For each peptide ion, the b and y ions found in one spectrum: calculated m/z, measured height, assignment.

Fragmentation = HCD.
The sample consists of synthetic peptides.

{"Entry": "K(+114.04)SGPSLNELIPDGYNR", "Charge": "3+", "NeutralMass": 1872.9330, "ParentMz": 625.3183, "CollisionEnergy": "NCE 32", "peaks": [[175.12, 50, "y1"], [330.18, 20, "b2"], [361.17, 240, "y6++"], [399.71, 20, "b7++"], [464.23, 70, "b8++"], [509.25, 300, "y4"], [520.77, 20, "b9++"], [571.28, 50, "b5"], [624.27, 130, "y5"], [684.37, 100, "b6"], [721.33, 1000, "y6"], [798.41, 80, "b7"], [834.41, 120, "y7"], [927.45, 250, "b8"], [947.49, 30, "y8"], [1040.54, 180, "b9"], [1153.62, 40, "b10"]]}

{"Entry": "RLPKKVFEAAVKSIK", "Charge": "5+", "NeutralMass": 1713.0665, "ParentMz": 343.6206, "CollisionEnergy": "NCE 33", "peaks": [[147.11, 1000, "y1"], [159.11, 20, "y4+++"], [174.12, 20, "y3++"], [248.17, 40, "b4++"], [260.20, 260, "y2"], [270.19, 920, "b2"], [287.70, 60, "y5++"], [290.53, 20, "b7+++"], [312.22, 150, "b5++"], [323.22, 170, "y6++"], [333.54, 40, "b8+++"], [347.23, 680, "y3"], [357.22, 110, "b9+++"], [358.74, 180, "y7++"], [361.76, 200, "b6++"], [367.25, 70, "b3"], [435.29, 120, "b7++"], [475.32, 430, "y4"], [495.34, 360, "b4"], [499.81, 150, "b8++"], [535.33, 240, "b9++"], [570.85, 110, "b10++"], [574.39, 180, "y5"], [623.44, 130, "b5"], [645.43, 110, "y6"], [716.47, 40, "y7"], [722.50, 50, "b6"], [845.51, 30, "y8"]]}

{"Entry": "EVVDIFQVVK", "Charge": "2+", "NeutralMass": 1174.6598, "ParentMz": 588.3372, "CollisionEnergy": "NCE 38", "peaks": [[147.11, 400, "y1"], [229.12, 1000, "b2"], [246.18, 430, "y2"], [328.19, 360, "b3"], [345.25, 480, "y3"], [443.21, 50, "b4"], [473.31, 310, "y4"], [556.30, 20, "b5"], [620.38, 670, "y5"], [733.46, 300, "y6"], [848.49, 520, "y7"], [947.56, 260, "y8"]]}

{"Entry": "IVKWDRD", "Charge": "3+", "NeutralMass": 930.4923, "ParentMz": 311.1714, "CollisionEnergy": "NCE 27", "peaks": [[290.15, 100, "y2"], [360.18, 290, "y5++"], [405.17, 110, "y3"], [409.71, 130, "y6++"], [591.25, 1000, "y4"], [719.35, 130, "y5"]]}

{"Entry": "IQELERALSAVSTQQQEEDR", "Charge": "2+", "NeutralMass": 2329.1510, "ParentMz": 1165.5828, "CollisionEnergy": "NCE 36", "peaks": [[175.12, 1000, "y1"], [242.15, 238, "b2"], [290.15, 381, "y2"], [371.19, 381, "b3"], [419.19, 190, "y3"], [484.28, 48, "b4"], [548.23, 48, "y4"], [769.42, 95, "b6"], [804.35, 48, "y6"], [859.43, 238, "y15++"], [932.41, 48, "y7"], [953.54, 95, "b8"], [980.49, 238, "y17++"], [1033.45, 95, "y8"], [1109.04, 48, "y19++"], [1111.61, 143, "b10"], [1120.49, 286, "y9"], [1210.68, 190, "b11"], [1219.55, 95, "y10"], [1290.59, 143, "y11"], [1377.62, 286, "y12"], [1398.76, 48, "b13"], [1490.71, 143, "y13"], [1526.82, 48, "b14"], [1561.75, 190, "y14"], [1654.88, 95, "b15"]]}